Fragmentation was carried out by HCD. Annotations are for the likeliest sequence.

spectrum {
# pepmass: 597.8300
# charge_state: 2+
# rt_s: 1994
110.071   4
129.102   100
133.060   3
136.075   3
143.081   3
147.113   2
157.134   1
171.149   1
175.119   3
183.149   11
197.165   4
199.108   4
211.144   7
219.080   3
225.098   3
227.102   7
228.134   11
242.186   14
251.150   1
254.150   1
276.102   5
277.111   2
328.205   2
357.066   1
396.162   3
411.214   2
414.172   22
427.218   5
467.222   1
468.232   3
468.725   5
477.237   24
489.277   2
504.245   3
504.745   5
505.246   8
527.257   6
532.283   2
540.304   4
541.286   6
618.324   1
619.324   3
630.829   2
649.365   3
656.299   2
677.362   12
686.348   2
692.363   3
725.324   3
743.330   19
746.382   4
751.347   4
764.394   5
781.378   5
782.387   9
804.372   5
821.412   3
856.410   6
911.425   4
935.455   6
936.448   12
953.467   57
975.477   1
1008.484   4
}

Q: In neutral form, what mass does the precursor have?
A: Applying (m/z − 1.00728) × 2 yields 1193.645 Da.

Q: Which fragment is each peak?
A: 133.060 -> y1, 277.111 -> y3, 414.172 -> y4, 527.257 -> y5, 656.299 -> y6, 743.330 -> y7, 856.410 -> y8, 953.467 -> y9, 477.237 -> y9++, 541.286 -> y10++, 242.186 -> b2, 396.162 -> y4-H2O, 725.324 -> y7-H2O, 935.455 -> y9-H2O, 936.448 -> y9-NH3, 468.232 -> y9-H2O++, 468.725 -> y9-NH3++, 532.283 -> y10-H2O++, 183.149 -> int(PL-CO), 211.144 -> int(PL), 225.098 -> int(HS), 251.150 -> int(IH), 427.218 -> int(PLSE), 467.222 -> int(SEIH), 540.304 -> int(PLSEI), 677.362 -> int(PLSEIH), 110.071 -> imm(H)

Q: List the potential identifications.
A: IKPLSEIHSGN (high, 99%)

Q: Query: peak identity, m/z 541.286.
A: m/z 541.286: y10++, the last 10 residues (KPLSEIHSGN), charge 2+.

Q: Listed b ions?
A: b2.